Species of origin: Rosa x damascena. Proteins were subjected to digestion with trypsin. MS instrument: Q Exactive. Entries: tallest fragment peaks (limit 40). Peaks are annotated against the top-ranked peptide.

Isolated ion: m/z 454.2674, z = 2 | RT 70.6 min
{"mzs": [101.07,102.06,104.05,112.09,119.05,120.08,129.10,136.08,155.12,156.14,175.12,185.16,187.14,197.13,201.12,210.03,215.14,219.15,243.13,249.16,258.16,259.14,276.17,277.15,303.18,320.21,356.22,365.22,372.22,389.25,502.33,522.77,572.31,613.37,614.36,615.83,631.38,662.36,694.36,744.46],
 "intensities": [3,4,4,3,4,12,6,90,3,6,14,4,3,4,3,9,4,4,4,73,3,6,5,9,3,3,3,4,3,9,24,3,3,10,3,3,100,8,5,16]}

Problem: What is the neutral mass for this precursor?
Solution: Using (m/z − 1.00728) × 2, the mass is 906.520 Da.

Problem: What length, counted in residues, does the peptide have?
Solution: 7 residues long.

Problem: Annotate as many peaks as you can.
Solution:
ion	m/z
y5	631.38
imm. Y	136.08
a2	249.16
y4	502.33
y6	744.46
y1	175.12
y5-H2O	613.37
y3	389.25
b2	277.15
b2-H2O	259.14
y2	276.17
internal IE	243.13
imm. E	102.06
internal LT-H2O	197.13
internal LT	215.14
internal LT-CO	187.14
internal IEL	356.22
y3-NH3	372.22
imm. R-NH3	112.09

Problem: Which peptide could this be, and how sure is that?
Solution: YIELLTR - 99%

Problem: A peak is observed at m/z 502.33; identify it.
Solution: Identity of m/z 502.33: y4 - the last 4 residues (LLTR), charge 1+.

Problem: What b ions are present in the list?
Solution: b2.

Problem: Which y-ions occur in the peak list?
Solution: y1, y2, y3, y4, y5 and y6.

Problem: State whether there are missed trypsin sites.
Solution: None present.